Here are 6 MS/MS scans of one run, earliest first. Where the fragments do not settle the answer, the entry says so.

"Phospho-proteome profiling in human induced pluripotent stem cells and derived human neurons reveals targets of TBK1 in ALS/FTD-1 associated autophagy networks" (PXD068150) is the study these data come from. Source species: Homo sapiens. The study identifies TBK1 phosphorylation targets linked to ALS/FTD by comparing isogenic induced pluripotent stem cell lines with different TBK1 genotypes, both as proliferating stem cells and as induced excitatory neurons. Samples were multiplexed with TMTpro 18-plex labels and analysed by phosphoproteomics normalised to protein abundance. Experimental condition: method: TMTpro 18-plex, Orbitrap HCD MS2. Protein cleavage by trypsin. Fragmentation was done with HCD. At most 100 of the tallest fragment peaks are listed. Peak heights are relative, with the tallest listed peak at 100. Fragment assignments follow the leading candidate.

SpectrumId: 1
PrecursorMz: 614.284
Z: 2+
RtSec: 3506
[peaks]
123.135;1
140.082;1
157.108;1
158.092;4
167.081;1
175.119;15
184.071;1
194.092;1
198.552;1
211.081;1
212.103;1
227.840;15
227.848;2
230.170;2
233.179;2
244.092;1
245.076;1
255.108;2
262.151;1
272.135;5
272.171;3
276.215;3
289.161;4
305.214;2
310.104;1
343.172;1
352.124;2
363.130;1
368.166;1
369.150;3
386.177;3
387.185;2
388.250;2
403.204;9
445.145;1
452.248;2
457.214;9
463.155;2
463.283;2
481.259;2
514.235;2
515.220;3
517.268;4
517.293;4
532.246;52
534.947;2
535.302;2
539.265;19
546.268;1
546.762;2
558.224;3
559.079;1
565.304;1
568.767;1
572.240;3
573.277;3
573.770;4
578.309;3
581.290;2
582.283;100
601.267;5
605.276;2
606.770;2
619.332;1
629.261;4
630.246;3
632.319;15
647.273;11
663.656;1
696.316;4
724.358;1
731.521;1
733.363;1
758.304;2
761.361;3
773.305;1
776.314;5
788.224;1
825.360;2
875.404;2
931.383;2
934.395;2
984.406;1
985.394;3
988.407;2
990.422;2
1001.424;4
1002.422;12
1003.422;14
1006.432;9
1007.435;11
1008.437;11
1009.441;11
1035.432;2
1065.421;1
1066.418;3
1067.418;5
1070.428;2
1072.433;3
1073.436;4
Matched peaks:
- 582.283: precursor-64^2+
- 532.246: y4
- 175.119: y1
- 632.319: b3-64
- 647.273: y5
- 403.204: y3
- 272.135: y2-17
- 776.314: y6
- 289.161: y2
- 158.092: y1-17
- 517.293: b2-64
- 629.261: y5-18
- 696.316: b3
- 386.177: y3-17
- 515.220: y4-17
- 630.246: y5-17
- 761.361: b4-64
- 605.276: precursor-18^2+
- 305.214: whole tag
- 514.235: y4-18
- 758.304: y6-18
- 452.248: b1
- 875.404: b5-64
- 1035.432: b6-18
- 581.290: b2
- 825.360: b4
- 157.108: y1-18
Likeliest peptide: (+304.21)-M(+15.99)EDENNR - high, 99%
PTMs: a TMTpro tag on the N-terminus and oxidation on M1; Share of listed intensity explained: 52%; Backbone bonds with an ion: 6 of 6; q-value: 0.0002; Source protein: Protein HEXIM1 (HEXIM1, O94992); Residues: 301-307; Stretches of unproven order: none

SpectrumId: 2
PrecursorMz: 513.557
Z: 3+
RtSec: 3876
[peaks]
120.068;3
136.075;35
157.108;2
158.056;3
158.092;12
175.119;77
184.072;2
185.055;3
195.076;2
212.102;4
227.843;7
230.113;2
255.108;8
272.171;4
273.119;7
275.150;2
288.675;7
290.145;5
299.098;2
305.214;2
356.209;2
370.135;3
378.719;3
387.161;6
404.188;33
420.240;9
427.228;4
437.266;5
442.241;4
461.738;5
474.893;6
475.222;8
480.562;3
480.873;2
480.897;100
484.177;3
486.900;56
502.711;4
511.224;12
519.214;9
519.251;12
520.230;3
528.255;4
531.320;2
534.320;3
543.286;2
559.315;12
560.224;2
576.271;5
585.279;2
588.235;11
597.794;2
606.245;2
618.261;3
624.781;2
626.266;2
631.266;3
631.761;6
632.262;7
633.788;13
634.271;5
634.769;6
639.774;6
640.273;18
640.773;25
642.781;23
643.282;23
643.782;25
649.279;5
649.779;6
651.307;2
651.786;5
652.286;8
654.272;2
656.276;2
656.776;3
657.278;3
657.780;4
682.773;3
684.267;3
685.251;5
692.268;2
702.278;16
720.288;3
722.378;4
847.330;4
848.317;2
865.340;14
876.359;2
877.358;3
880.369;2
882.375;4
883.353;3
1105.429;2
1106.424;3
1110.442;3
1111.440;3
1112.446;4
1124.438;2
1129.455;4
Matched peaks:
- 480.897: precursor-98^3+
- 175.119: y1
- 136.075: Imm-Y
- 404.188: y3
- 702.278: y6-98
- 865.340: y7-98
- 633.788: b8-98^2+
- 511.224: y8-98^2+
- 158.092: y1-17
- 519.251: b6-98^2+
- 559.315: b2-17
- 588.235: y5-98
- 420.240: b1
- 519.214: y4
- 288.675: b2^2+
- 273.119: y2-17
- 387.161: y3-17
- 461.738: b5-98^2+
- 290.145: y2
- 576.271: b7-98^2+
- 427.228: b4^2+
- 722.378: b3-17
- 682.773: b8^2+
- 305.214: whole tag
- 157.108: y1-18
Likeliest peptide: (+304.21)-DRYNS(+79.97)DNDR - high, 99%
PTMs: a TMTpro tag on the N-terminus and phosphorylation on S5; Share of listed intensity explained: 50%; Backbone bonds with an ion: 7 of 8; Source protein: RNA-binding protein 15 (RBM15, Q96T37); Residues: 682-690; Stretches of unproven order: Y3-N4

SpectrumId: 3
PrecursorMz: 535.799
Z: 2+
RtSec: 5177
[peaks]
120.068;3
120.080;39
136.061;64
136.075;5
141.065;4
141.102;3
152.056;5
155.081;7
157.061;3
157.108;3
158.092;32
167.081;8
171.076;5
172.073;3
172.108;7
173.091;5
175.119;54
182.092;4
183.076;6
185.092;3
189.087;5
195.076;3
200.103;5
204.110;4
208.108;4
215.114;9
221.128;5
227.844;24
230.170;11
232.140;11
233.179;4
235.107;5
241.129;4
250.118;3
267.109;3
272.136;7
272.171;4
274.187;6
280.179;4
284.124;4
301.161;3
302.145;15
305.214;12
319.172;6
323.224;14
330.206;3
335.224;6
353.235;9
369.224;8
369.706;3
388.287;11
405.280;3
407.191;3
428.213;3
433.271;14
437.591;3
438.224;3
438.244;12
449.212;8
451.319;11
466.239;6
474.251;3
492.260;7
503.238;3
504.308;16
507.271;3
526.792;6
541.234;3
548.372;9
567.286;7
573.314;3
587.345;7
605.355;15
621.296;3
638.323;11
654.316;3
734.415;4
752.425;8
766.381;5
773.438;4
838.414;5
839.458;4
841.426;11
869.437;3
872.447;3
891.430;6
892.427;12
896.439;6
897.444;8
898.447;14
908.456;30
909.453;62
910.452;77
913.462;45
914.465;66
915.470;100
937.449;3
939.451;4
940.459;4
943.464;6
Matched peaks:
- 175.119: y1
- 120.080: Imm-F
- 158.092: y1-17
- 504.308: b2
- 605.355: b3
- 302.145: y3-17
- 433.271: b1
- 305.214: whole tag
- 638.323: y6
- 232.140: y2
- 215.114: y2-17
- 449.212: y4-17
- 752.425: b4
- 587.345: b3-18
- 567.286: y5
- 319.172: y3
- 466.239: y4
- 526.792: precursor-18^2+
- 839.458: b5
- 734.415: b4-18
- 157.108: y1-18
- 407.191: int(ATFS)
- 301.161: y3-18
- 405.280: a1
- 621.296: y6-17
Likeliest peptide: (+304.21)-QATFSGR - high, 99%
PTMs: a TMTpro tag on the N-terminus; Share of listed intensity explained: 26%; Backbone bonds with an ion: 6 of 6; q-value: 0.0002; Source protein: MAX gene-associated protein (MGA, Q8IWI9); Residues: 904-910; Stretches of unproven order: none

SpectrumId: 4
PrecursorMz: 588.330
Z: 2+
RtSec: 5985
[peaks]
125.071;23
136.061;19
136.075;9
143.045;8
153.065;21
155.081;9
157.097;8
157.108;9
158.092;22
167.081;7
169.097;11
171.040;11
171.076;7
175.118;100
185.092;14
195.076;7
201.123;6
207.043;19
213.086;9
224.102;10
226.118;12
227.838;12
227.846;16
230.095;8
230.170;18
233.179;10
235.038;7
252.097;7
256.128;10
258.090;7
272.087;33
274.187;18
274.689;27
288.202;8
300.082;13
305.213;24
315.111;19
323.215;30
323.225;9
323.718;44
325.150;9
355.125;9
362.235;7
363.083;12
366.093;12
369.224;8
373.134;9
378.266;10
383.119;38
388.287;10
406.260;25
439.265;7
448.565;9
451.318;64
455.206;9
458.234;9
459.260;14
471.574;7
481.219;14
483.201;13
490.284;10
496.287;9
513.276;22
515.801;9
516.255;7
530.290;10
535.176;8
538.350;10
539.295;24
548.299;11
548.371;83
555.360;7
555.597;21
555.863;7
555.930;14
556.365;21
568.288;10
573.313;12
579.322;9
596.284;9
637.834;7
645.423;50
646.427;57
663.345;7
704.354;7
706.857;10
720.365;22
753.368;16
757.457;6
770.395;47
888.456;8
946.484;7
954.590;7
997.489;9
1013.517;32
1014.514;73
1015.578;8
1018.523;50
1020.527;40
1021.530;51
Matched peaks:
- 175.118: y1
- 770.395: y7
- 406.260: b1
- 305.213: whole tag
- 720.365: b4
- 158.092: y1-17
- 753.368: y7-17
- 378.266: a1
- 579.322: precursor-18^2+
- 157.108: y1-18
- 496.287: y5-17
- 888.456: b6
- 288.202: y2
- 439.265: y4-17
- 663.345: b3
Likeliest peptide: (+304.21)-TPC(+57.02)GPALR - fairly high, 95%
PTMs: a TMTpro tag on the N-terminus and carbamidomethylation on C3; Share of listed intensity explained: 18%; Backbone bonds with an ion: 5 of 7; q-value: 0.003; Source protein: RNA N(6)-adenosine-methyltransferase METTL16 (METTL16, Q86W50); Residues: 430-437; Stretches of unproven order: P2-C3, P5-A6

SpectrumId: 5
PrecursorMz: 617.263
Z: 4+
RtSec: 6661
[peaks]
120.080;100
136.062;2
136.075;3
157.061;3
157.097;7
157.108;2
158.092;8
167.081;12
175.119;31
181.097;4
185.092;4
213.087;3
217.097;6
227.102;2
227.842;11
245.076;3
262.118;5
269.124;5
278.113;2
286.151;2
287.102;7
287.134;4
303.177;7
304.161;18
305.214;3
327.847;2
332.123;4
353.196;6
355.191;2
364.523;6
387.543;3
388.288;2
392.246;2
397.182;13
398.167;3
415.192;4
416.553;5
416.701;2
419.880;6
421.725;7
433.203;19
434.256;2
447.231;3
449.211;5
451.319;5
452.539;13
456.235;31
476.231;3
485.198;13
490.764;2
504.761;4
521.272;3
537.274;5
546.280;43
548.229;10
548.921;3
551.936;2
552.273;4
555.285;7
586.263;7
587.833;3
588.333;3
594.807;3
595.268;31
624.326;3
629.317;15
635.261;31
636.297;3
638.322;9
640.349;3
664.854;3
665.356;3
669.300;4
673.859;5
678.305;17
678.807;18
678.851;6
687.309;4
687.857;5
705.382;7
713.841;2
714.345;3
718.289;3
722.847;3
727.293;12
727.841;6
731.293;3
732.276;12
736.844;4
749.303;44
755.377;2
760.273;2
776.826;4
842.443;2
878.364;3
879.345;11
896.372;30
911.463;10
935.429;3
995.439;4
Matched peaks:
- 120.080: Imm-F
- 749.303: y6
- 635.261: y5
- 456.235: b5-98^2+
- 595.268: b7-98^2+
- 175.119: y1
- 896.372: y7
- 433.203: y3
- 304.161: y2
- 732.276: y6-17
- 727.293: b9-18^2+
- 167.081: int(PS-18)
- 879.345: y7-17
- 911.463: b5-98
- 548.229: y4
- 158.092: y1-17
- 705.382: b3
- 421.725: b4^2+
- 157.097: int(PS-28)
- 353.196: b3^2+
- 262.118: int(FN)
- 995.439: y8
- 287.134: y2-17
- 504.761: b6-98^2+
- 776.826: b10-18^2+
- 415.192: y3-18
- 736.844: b10-98^2+
- 185.092: int(PS)
- 687.309: b9-98^2+
- 245.076: int(DE)
- 305.214: whole tag
- 731.293: y6-18
- 878.364: y7-18
- 842.443: b4
- 157.108: y1-18
- 286.151: y2-18
- 434.256: b1
Likeliest peptide: (+304.21)-ERDHS(+79.97)PT(+79.97)PSVFNSDEER - medium, 65%; alternatively (+304.21)-ERDHS(+79.97)PTPS(+79.97)VFNSDEER - very low, 35%
The doubt is over which residue is modified.
Source protein: Pre-mRNA 3'-end-processing factor FIP1 (FIP1L1, Q6UN15); Residues: 488-504

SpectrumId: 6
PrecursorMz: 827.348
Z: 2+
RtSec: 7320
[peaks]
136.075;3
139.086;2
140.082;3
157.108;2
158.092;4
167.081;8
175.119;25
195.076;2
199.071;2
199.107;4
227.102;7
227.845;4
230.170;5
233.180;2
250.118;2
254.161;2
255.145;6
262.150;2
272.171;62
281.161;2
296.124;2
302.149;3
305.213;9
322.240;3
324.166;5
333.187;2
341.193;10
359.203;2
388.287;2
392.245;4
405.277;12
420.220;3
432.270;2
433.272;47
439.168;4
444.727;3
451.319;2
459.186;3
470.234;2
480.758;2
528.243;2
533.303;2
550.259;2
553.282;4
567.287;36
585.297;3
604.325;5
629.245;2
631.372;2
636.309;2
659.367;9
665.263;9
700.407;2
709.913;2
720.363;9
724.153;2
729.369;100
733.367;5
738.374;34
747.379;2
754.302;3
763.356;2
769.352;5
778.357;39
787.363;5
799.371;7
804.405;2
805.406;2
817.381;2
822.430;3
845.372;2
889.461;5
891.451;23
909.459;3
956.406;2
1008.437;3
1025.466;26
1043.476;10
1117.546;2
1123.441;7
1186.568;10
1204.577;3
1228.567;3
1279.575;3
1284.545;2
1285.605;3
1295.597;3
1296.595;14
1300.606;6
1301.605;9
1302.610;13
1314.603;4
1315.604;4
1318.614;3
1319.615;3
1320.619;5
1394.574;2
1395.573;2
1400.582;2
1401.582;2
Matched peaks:
- 272.171: y2
- 433.272: b1
- 778.357: precursor-98^2+
- 567.287: y5-98
- 175.119: y1
- 891.451: b5-98
- 405.277: a1
- 341.193: y3-98
- 305.213: whole tag
- 659.367: b3
- 665.263: y5
- 1123.441: y9-98
- 227.102: int(PE)
- 255.145: y2-17
- 158.092: y1-17
- 199.107: int(PE-28)
- 439.168: y3
- 822.430: b4
- 136.075: Imm-Y
- 254.161: y2-18
- 1284.545: b8-98
- 157.108: y1-18
- 631.372: a3
- 470.234: y4-98
- 805.406: b4-17
- 1117.546: b7-98
Likeliest peptide: (+304.21)-QPEYS(+79.97)PES(+79.97)PR - high, 99%
PTMs: a TMTpro tag on the N-terminus, phosphorylation on S5 and phosphorylation on S8; Share of listed intensity explained: 44%; Backbone bonds with an ion: 7 of 9; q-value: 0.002; Source protein: Coiled-coil domain-containing protein 86 (CCDC86, Q9H6F5); Residues: 106-115; Stretches of unproven order: P2-E3, P6-E7